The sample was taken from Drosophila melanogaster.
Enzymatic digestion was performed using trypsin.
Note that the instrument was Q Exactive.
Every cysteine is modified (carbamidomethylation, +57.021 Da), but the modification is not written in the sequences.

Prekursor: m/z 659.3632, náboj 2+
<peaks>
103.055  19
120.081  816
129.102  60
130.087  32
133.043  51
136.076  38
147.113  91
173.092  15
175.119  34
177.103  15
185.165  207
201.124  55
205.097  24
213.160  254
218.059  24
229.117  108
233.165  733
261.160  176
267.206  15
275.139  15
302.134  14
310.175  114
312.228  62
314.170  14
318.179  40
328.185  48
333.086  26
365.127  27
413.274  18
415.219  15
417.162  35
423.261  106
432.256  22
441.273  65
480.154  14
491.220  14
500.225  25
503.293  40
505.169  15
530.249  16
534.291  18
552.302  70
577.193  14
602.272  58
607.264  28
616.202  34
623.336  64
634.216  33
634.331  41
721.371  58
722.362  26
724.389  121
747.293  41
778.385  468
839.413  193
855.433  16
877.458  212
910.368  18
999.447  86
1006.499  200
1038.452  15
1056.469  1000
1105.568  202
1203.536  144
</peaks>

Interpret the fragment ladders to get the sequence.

Precursor m/z 659.3632 at 2+ works out to 1316.712 Da neutral mass.

The y series is read from the C-terminus and starts from water plus a proton (19.018):
y1 175.119: +156.101 = R
y ion 432.256: +257.137 = maybe E + K, or R + T; order not shown
y ion 503.293: +71.037 = A
y ion 634.331: +131.038 = M
y ion 721.371: +87.040 = S
y ion 778.385: +57.014 = G
y ion 877.458: +99.073 = V
y ion 1006.499: +129.041 = E
y ion 1105.568: +99.069 = V
Delta (MH+ - last y): 212.15 = maybe L/I + V; order not shown

The b ions, taken from the N-terminus, build up from a proton (1.007):
b2 213.160: +212.153 = maybe L/I + V; order not shown
b3 312.228: +99.068 = V
b4 441.273: +129.045 = E

From these steps alone: <212.153>VEVGSMA<257.137>R.

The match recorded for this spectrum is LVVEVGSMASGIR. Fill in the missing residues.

212.153 = LV (calculated 212.152)
257.137 = SGI (calculated 257.138)
The peptide's calculated mass is 1316.712 Da.

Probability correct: 0.99
Peak labels: y1 = 175.119, a2 = 185.165, b2 = 213.160, b3 = 312.228, internal VVE = 328.185, a4 = 413.274, b4-H2O = 423.261, y4 = 432.256, b4 = 441.273, y5 = 503.293, y6 = 634.331, y7 = 721.371, y8 = 778.385, y9 = 877.458, y10 = 1006.499, y11 = 1105.568
Another precursor seems to contribute: LFGCDTAELYK (2+, m/z 658.81): y1 = 147.113, b2 = 261.160, y2 = 310.175, b3 = 318.179, y4 = 552.302, y5 = 623.336, y6 = 724.389, y7 = 839.413, y8 = 999.447, y9 = 1056.469, y10 = 1203.536